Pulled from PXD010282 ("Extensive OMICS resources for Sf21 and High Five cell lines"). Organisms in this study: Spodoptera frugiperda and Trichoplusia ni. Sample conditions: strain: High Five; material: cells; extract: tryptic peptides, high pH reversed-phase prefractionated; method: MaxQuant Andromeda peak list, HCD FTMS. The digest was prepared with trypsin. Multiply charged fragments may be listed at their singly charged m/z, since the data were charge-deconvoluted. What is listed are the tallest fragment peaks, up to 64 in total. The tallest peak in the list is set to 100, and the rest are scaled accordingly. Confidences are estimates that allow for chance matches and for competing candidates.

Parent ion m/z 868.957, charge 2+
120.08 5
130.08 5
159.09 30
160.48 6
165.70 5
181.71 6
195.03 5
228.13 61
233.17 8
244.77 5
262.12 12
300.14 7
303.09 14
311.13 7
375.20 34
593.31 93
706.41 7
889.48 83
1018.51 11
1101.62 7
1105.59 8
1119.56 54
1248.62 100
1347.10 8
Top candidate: INFIGSDNAVIPAMFK
How sure: highly likely
Could also be: none
Mods: none; Monoisotopic mass: 1735.8967 Da; Intensity explained: 38%; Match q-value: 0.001; Observed mass: 1735.899 Da; Order taken from the database: I1-N2, I4-S6, D7-V10, P12-K16
Explained peaks: y5 at 593.31, y6 at 706.41, y10 at 1105.59, b2 at 228.13, b3 at 375.20, y1-NH3 at 130.08, int. PAM at 300.14, immonium F at 120.08